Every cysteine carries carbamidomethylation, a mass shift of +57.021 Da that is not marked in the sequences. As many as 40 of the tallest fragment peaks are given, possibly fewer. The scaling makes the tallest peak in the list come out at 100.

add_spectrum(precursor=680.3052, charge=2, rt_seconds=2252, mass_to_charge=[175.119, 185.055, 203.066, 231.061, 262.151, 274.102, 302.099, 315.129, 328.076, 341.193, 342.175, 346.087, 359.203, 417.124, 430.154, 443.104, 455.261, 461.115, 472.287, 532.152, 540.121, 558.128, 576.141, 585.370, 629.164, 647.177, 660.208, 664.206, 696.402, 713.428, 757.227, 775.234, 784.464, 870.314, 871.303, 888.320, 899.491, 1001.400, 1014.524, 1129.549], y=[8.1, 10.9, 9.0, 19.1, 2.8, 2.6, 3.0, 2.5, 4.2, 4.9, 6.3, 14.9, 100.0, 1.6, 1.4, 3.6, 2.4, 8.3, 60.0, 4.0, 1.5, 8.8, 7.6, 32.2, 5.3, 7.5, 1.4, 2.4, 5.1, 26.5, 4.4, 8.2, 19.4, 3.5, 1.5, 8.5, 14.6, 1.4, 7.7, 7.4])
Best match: DDDDDAQILPSR
Conf.: 0.99
PTMs: none
Molecular formula: C54H86N16O25
Monoisotopic mass: 1358.5950 Da
Matched intensity: 95%
Organism: Homo sapiens
Measured neutral mass: 1358.596 Da
Order not fixed by the main ion series: none
Assigned peaks: 175.119 (y1), 203.066 (a2), 231.061 (b2), 262.151 (y2), 302.099 (internal-DDA), 315.129 (internal-DAQ), 328.076 (b3-H2O), 341.193 (y3-H2O), 342.175 (y3-NH3), 346.087 (b3), 359.203 (y3), 417.124 (internal-DDDA), 430.154 (internal-DDAQ), 443.104 (b4-H2O), 455.261 (y4-NH3), 461.115 (b4), 472.287 (y4), 558.128 (b5-H2O), 576.141 (b5), 585.370 (y5), 629.164 (b6-H2O), 647.177 (b6), 696.402 (y6-NH3), 713.428 (y6), 757.227 (b7-H2O), 775.234 (b7), 784.464 (y7), 870.314 (b8-H2O), 888.320 (b8), 899.491 (y8), 1001.400 (b9), 1014.524 (y9), 1129.549 (y10)

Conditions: Organism: Homo sapiens. Note that fragmentation was by HCD.